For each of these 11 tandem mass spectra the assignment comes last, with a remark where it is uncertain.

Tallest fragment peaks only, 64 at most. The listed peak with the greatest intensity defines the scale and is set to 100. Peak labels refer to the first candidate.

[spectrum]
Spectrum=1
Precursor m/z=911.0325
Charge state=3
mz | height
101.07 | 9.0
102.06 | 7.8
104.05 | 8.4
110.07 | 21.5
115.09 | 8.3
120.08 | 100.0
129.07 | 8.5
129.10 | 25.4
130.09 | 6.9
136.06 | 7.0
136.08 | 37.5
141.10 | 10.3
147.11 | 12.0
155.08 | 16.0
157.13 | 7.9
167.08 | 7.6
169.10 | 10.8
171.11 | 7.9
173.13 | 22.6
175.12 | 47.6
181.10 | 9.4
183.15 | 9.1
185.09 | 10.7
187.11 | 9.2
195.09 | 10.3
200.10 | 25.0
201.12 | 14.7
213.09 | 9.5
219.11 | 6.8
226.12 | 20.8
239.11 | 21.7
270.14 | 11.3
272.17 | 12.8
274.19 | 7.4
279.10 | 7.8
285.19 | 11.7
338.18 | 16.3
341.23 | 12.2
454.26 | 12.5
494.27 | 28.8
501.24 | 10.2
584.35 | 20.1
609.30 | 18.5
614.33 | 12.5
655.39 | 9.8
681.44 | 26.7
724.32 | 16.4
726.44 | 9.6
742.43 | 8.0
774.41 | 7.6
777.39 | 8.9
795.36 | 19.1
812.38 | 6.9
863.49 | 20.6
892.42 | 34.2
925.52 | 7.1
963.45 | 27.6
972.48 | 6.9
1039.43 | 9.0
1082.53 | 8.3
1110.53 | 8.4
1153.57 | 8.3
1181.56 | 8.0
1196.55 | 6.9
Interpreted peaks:
175.12: y1
338.18: y2
494.27: y4
609.30: y5
724.32: y6
795.36: y7
1039.43: y9
501.24: b5
614.33: b6
777.39: b7
892.42: b8
963.45: b9
1110.53: b10
1181.56: b11
1082.53: a10
1153.57: a11
101.07: internal AG-CO
129.07: internal AG
219.11: internal AF
279.10: internal YD
102.06: imm(E)
120.08: imm(F)
136.08: imm(Y)
Proposed sequence: TRGGELYDAFAGGS[+79.9663]DDEDADDGVYR (99%)
Chemical formula: C110H160N31O49P
Explained intensity: 47%
Cleavages seen: 14 of 24
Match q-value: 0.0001

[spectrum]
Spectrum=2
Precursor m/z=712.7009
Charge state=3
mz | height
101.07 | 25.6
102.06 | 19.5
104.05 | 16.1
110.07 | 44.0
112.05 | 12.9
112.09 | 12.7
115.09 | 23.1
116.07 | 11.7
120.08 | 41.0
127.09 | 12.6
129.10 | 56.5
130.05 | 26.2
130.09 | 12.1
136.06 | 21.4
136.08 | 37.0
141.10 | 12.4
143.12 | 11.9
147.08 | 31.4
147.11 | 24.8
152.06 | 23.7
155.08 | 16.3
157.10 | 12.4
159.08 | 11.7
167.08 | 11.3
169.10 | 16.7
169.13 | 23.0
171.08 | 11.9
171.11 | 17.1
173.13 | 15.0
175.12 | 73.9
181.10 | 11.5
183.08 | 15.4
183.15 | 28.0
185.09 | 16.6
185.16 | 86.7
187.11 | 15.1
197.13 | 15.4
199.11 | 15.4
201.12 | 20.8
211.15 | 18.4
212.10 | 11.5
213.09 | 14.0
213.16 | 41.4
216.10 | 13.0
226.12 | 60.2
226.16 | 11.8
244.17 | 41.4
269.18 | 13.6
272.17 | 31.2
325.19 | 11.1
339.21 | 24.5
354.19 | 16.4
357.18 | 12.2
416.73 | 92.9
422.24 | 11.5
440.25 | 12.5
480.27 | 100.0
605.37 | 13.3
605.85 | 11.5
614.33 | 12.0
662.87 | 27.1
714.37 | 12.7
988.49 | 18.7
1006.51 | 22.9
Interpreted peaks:
175.12: y1
480.27: y4
1006.51: y9
213.16: b2
988.49: y9-H2O
714.37: y13-H3PO4++
185.16: a2
325.19: internal PVQ
101.07: imm(Q)
110.07: imm(H)
112.09: imm(R-NH3)
Proposed sequence: IVSTPLPQLT[+79.9663]PVQSDPHAR (70%) / IVSTPLPQLTPVQS[+79.9663]DPHAR (15%)

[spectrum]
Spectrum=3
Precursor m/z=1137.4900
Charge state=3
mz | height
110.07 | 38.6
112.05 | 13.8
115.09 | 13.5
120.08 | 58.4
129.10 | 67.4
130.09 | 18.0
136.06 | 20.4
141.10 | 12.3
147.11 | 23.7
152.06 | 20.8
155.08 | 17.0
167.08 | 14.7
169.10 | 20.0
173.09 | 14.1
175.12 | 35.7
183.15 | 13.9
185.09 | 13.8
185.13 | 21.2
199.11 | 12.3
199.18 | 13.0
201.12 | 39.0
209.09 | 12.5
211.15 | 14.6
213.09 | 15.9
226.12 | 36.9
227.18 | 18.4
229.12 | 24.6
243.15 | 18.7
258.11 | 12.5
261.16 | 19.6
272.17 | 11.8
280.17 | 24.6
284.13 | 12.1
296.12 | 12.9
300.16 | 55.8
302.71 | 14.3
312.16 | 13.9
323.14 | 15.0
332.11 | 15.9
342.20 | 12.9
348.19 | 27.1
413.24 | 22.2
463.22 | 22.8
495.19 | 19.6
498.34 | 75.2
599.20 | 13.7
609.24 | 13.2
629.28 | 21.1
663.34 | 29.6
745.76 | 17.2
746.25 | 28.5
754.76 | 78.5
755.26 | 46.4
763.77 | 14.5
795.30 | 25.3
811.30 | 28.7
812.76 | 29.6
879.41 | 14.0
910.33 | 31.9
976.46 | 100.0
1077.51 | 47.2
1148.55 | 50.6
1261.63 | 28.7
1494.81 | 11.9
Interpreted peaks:
147.11: y1
261.16: y2
348.19: y3
463.22: y4
663.34: y6
879.41: y8
976.46: y9
1077.51: y10
1148.55: y11
1261.63: y12
323.14: b4
495.19: b6
609.24: b7
795.30: b9
910.33: b10
812.76: b16++
129.10: y1-H2O
130.09: y1-NH3
243.15: y2-H2O
763.77: b16-H3PO4++
300.16: internal LAD
332.11: internal DSE
342.20: internal DIL
413.24: internal DILA
629.28: internal PSESLD
110.07: imm(H)
Proposed sequence: HGGAGDNGEDTS[+79.9663]DSEDILADIIATPSESLDSNK (40%) / HGGAGDNGEDT[+79.9663]SDSEDILADIIATPSESLDSNK (35%) / HGGAGDNGEDTSDS[+79.9663]EDILADIIATPSESLDSNK (25%)

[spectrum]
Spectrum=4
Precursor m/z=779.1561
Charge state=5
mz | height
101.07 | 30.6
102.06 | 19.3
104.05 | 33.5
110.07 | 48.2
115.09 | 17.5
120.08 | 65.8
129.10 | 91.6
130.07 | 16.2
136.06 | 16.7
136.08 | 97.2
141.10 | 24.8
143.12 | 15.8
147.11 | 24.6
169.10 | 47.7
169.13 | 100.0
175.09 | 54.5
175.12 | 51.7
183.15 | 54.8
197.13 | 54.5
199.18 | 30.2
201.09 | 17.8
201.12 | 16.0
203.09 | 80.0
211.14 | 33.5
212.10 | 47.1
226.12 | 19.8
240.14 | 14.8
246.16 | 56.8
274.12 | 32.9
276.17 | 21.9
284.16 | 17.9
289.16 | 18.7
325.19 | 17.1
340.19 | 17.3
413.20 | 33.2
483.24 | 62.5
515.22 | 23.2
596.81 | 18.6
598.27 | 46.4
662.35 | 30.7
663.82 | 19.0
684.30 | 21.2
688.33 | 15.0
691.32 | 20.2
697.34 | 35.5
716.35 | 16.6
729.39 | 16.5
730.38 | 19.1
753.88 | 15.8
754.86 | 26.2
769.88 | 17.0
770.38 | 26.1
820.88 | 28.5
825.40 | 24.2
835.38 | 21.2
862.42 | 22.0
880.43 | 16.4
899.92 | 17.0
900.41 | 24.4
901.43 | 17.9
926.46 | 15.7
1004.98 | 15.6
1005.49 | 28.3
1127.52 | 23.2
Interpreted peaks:
175.12: y1
289.16: y2
483.24: y4
598.27: y5
697.34: y6
825.40: y7
413.20: y7++
1127.52: y10
203.09: b2
274.12: b3
175.09: a2
240.14: internal AAP
284.16: internal PVS
325.19: internal PNL
730.38: internal PPRNHQ
101.07: imm(Q)
102.06: imm(E)
104.05: imm(M)
110.07: imm(H)
136.08: imm(Y)
Proposed sequence: MAAPVSEPNLGGS[+79.9663]PPRNHQAPVQDAYSNTQVDGHNR (65%) / MAAPVS[+79.9663]EPNLGGSPPRNHQAPVQDAYSNTQVDGHNR (20%)

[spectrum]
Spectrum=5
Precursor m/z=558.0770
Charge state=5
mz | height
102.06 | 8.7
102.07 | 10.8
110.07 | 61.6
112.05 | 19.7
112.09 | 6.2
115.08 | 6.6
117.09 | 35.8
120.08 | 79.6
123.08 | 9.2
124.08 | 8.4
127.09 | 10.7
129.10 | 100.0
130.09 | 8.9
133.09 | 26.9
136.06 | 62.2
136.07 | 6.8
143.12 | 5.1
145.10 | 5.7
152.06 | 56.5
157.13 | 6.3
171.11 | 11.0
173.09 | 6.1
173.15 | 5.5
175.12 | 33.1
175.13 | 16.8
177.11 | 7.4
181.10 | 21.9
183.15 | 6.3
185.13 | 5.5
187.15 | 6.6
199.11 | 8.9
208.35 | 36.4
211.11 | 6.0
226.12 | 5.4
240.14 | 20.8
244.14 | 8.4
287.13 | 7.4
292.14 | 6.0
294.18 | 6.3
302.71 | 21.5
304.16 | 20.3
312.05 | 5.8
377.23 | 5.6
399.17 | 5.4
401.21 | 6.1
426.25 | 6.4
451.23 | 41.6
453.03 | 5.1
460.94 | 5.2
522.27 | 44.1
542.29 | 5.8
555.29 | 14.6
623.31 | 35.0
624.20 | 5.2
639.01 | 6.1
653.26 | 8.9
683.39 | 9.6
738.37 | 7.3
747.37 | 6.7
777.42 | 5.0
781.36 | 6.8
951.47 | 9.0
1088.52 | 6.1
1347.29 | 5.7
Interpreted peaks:
175.12: y1
304.16: y2
451.23: y3
226.12: y3++
522.27: y4
623.31: y5
1088.52: y10
244.14: b2
653.26: b5
781.36: b6
287.13: y2-NH3
426.25: b4-H3PO4
555.29: b5-H3PO4
683.39: b6-H3PO4
292.14: internal PGH
102.06: imm(E)
110.07: imm(H)
112.09: imm(R-NH3)
120.08: imm(F)
Proposed sequence: RSS[+79.9663]IEKPTITTPGHLHSSGPTAFER (75%) / RS[+79.9663]SIEKPTITTPGHLHSSGPTAFER (10%)

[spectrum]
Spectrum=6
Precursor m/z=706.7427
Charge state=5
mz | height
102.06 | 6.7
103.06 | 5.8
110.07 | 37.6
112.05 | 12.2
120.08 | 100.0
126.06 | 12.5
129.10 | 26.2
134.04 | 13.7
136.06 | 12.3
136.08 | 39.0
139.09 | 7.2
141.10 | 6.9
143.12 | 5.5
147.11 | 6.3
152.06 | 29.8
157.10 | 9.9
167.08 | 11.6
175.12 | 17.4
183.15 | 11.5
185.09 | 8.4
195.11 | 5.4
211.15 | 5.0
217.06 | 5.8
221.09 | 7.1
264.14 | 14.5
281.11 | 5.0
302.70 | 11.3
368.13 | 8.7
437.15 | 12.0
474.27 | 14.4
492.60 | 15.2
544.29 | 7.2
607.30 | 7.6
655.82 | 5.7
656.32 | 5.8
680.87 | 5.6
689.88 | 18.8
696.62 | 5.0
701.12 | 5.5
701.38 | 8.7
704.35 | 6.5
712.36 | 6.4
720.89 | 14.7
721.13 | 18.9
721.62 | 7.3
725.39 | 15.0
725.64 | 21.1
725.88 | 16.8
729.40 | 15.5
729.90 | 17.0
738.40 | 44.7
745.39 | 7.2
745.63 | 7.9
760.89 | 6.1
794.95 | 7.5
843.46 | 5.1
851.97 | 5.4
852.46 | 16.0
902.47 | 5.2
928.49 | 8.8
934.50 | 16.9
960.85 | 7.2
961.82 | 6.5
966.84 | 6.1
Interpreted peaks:
175.12: y1
474.27: y4
852.46: y8
689.88: y13++
738.40: y14++
492.60: y14+++
794.95: y15++
851.97: y16++
934.50: y27+++
966.84: y28+++
221.09: b2
368.13: b3
680.87: y13-H2O++
729.40: y14-H2O++
729.90: y14-NH3++
843.46: y16-NH3++
437.15: b4-H3PO4
110.07: imm(H)
136.08: imm(Y)
Proposed sequence: YGM[+15.9949]S[+79.9663]PPPSATGSRPAHHNLPPVSSRPPPSPTTR (65%) / YGM[+15.9949]SPPPS[+79.9663]ATGSRPAHHNLPPVSSRPPPSPTTR (10%) / YGM[+15.9949]SPPPSATGS[+79.9663]RPAHHNLPPVSSRPPPSPTTR (10%) / YGM[+15.9949]SPPPSAT[+79.9663]GSRPAHHNLPPVSSRPPPSPTTR (5%)

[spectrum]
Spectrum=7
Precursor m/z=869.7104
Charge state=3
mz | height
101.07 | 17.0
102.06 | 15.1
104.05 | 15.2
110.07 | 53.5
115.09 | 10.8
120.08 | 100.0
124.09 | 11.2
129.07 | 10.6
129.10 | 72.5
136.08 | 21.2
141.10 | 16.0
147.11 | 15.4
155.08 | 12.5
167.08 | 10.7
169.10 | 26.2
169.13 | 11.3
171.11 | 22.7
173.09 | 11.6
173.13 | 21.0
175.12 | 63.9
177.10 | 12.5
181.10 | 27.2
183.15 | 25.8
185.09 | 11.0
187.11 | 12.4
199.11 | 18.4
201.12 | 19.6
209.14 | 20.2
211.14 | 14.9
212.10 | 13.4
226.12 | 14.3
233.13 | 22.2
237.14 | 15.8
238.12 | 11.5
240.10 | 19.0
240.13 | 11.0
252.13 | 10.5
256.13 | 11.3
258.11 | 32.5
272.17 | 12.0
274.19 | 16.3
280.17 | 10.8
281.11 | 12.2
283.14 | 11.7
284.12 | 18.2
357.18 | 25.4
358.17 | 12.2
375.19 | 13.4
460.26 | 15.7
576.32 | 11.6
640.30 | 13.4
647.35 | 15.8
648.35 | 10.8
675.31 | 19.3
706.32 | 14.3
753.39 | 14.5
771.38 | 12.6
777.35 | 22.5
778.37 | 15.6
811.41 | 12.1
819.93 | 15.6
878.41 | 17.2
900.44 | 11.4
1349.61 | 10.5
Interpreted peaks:
175.12: y1
274.19: y2
460.26: y4
280.17: y5++
358.17: b3
640.30: b6
753.39: b7
900.44: b8
1349.61: y12-H3PO4
675.31: y12-H3PO4++
226.12: b2-NH3
283.14: internal PNA
102.06: imm(E)
104.05: imm(M)
110.07: imm(H)
136.08: imm(Y)
Proposed sequence: KNDPNAIM[+15.9949]PYPES[+79.9663]NDEHVGEVR (90%)
Chemical formula: C106H164N31O42PS
Explained intensity: 26%
Cleavages seen: 8 of 21

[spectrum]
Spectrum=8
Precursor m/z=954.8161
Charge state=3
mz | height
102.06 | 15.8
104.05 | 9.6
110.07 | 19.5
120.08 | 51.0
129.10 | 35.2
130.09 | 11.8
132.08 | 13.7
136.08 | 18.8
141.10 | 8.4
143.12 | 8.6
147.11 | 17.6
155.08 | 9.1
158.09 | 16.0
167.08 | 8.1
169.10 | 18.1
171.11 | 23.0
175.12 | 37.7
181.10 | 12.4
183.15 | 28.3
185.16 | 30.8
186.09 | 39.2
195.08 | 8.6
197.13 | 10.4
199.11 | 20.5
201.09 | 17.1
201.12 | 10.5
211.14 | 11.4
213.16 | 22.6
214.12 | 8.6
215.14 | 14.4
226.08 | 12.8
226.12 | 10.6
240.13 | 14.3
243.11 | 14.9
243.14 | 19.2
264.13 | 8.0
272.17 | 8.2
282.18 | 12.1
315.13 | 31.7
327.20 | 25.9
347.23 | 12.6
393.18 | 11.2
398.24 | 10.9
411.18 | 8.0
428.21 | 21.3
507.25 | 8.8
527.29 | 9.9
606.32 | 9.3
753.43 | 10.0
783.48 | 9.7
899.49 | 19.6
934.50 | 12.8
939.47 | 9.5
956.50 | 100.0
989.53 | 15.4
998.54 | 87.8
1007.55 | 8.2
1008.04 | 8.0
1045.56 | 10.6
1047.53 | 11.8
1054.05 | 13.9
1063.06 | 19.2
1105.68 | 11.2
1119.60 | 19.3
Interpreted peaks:
175.12: y1
507.25: y5
606.32: y6
1047.53: y22++
213.16: b2
327.20: b3
398.24: b4
527.29: b5
1045.56: b22++
158.09: y1-NH3
989.53: y10-H3PO4
899.49: y20-H3PO4++
939.47: y20-H2O++
998.54: y22-H3PO4++
1063.06: y23-H3PO4++
1119.60: y24-H3PO4++
1008.04: b21-H2O++
185.16: a2
214.12: internal AAA
282.18: internal PAL
315.13: internal NAE
428.21: internal NAEL
102.06: imm(E)
Proposed sequence: LVNAELEPTPALVAAAASGTRGS[+79.9663]VSSSAR (40%) / LVNAELEPTPALVAAAAS[+79.9663]GTRGSVSSSAR (25%) / LVNAELEPTPALVAAAASGT[+79.9663]RGSVSSSAR (15%)

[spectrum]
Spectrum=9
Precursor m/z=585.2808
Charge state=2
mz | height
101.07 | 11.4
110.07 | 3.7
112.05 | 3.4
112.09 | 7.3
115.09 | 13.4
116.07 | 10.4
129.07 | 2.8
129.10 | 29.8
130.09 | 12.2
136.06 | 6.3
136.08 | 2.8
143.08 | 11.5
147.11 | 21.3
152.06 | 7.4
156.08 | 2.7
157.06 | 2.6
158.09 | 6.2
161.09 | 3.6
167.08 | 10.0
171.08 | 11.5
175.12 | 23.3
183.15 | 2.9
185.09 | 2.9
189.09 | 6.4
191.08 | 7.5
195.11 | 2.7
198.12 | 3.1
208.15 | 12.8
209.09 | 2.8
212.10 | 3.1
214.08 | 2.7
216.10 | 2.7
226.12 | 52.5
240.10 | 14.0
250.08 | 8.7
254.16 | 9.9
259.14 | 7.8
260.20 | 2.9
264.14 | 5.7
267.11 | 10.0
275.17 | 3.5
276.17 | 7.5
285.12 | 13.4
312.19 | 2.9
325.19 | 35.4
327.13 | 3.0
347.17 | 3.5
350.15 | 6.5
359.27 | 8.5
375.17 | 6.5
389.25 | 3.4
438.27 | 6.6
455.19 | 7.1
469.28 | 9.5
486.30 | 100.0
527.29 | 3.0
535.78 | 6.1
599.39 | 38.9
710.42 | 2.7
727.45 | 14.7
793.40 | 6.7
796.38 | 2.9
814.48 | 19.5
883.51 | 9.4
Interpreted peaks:
175.12: y1
276.17: y2
389.25: y3
486.30: y4
599.39: y5
727.45: y6
814.48: y7
189.09: b2
158.09: y1-NH3
259.14: y2-NH3
469.28: y4-NH3
710.42: y6-NH3
883.51: y8-H3PO4
171.08: b2-H2O
161.09: a2
312.19: internal PIT
101.07: imm(Q)
112.09: imm(R-NH3)
Proposed sequence: STS[+79.9663]SQLPITR (85%) / ST[+79.9663]SSQLPITR (10%) / S[+79.9663]TSSQLPITR (5%)
Chemical formula: C45H81N14O20P
Explained intensity: 42%
Cleavages seen: 8 of 9

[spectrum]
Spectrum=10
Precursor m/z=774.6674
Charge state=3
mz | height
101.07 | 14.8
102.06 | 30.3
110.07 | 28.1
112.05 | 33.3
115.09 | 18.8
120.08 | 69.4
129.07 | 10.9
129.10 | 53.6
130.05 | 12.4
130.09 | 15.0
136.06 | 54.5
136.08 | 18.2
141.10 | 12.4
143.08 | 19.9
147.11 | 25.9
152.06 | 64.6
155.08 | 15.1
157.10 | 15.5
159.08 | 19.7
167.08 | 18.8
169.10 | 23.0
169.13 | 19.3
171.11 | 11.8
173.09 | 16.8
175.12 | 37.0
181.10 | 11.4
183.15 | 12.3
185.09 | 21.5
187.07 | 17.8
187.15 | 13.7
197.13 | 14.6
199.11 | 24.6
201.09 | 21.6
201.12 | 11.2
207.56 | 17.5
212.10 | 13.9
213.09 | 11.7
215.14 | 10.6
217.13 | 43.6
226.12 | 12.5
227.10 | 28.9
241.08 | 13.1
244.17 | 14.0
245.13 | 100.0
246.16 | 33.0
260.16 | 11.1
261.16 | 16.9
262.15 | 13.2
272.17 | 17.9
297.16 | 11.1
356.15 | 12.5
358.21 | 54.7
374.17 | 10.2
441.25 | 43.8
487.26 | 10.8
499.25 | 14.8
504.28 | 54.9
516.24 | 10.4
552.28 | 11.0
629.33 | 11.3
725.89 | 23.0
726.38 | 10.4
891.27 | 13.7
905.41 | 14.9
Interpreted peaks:
147.11: y1
261.16: y3
499.25: y5
905.41: y9
891.27: b7
129.10: y1-H2O
130.09: y1-NH3
552.28: y6-H2O
101.07: imm(Q)
110.07: imm(H)
136.08: imm(Y)
Proposed sequence: RTS[+79.9663]S[+79.9663]NGQLVGSGIGDYATHGGK (25%) / RT[+79.9663]SS[+79.9663]NGQLVGSGIGDYATHGGK (15%) / RT[+79.9663]S[+79.9663]SNGQLVGSGIGDYATHGGK (15%)

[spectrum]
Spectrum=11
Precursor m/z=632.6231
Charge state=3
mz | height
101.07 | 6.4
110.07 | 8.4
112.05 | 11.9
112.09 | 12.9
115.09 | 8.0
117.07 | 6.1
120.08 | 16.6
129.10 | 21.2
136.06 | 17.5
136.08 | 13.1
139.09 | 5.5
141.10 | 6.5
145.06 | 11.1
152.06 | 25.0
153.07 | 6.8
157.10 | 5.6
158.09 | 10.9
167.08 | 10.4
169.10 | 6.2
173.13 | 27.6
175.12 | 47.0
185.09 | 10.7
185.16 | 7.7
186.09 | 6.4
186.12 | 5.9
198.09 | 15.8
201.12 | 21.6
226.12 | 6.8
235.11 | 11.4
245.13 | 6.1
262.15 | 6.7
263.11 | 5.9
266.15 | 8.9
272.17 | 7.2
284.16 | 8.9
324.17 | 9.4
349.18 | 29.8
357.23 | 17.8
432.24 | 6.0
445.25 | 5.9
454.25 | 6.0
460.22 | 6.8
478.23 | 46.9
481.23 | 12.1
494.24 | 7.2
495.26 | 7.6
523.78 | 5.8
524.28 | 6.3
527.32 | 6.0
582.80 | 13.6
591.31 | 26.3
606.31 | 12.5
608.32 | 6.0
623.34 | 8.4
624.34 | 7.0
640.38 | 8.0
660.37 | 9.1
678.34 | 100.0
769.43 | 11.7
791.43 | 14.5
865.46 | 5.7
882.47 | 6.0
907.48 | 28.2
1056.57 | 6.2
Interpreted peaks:
175.12: y1
262.15: y2
349.18: y3
478.23: y4
591.31: y5
678.34: y6
791.43: y7
145.06: b2
158.09: y1-NH3
245.13: y2-NH3
460.22: y4-H2O
198.09: b3-H2O
117.07: a2
112.09: imm(R-NH3)
Proposed sequence: GSANVS[+79.9663]KTS[+79.9663]LISIESSR (45%) / GSANVSKT[+79.9663]S[+79.9663]LISIESSR (30%) / GSANVS[+79.9663]KT[+79.9663]SLISIESSR (20%)

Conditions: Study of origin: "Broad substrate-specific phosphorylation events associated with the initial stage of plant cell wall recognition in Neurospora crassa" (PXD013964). The material is from Neurospora crassa. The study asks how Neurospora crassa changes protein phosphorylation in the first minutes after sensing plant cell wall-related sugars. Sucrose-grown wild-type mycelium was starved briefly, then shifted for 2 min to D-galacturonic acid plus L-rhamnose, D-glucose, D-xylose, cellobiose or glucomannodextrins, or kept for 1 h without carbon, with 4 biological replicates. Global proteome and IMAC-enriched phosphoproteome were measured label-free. Mycelia lysed, reduced, alkylated, trypsin digested, C18 desalted; 200 µg peptides enriched for phosphopeptides by Fe3+-NTA IMAC; label-free LC-MS/MS on Q Exactive (HF) for global and phospho-proteome. The sample was digested using trypsin.